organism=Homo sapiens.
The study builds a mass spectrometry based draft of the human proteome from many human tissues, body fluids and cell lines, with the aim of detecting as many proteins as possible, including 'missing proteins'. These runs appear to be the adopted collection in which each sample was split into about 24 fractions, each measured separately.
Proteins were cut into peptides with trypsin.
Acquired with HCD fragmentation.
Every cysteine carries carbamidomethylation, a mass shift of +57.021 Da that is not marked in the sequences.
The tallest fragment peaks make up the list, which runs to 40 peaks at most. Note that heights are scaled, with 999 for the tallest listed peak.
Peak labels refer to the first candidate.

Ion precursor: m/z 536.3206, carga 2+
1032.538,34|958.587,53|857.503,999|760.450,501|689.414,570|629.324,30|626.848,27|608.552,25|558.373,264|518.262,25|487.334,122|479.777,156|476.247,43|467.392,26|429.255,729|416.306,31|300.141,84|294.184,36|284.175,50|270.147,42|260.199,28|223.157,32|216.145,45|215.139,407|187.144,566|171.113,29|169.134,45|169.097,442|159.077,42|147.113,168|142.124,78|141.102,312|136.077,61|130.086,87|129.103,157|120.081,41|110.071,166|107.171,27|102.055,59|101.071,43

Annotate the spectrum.
129.103  y1-H2O
130.086  y1-NH3
141.102  int. PA-CO
147.113  y1
169.097  int. PA
187.144  a2
215.139  b2
216.145  b2 13C
260.199  y2
270.147  int. TPA
294.184  b3-H2O
429.255  y8++
479.777  y9++
487.334  y4
558.373  y5
689.414  y6
760.450  y7
857.503  y8

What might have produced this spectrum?
  ITPAMAARIK | 0.99

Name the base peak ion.
For m/z 857.503, the assignment is y8: the last 8 residues (PAMAARIK), charge 1+.

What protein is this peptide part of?
E3 ubiquitin-protein ligase HUWE1 (HUWE1, Q7Z6Z7), residues 1038 to 1047.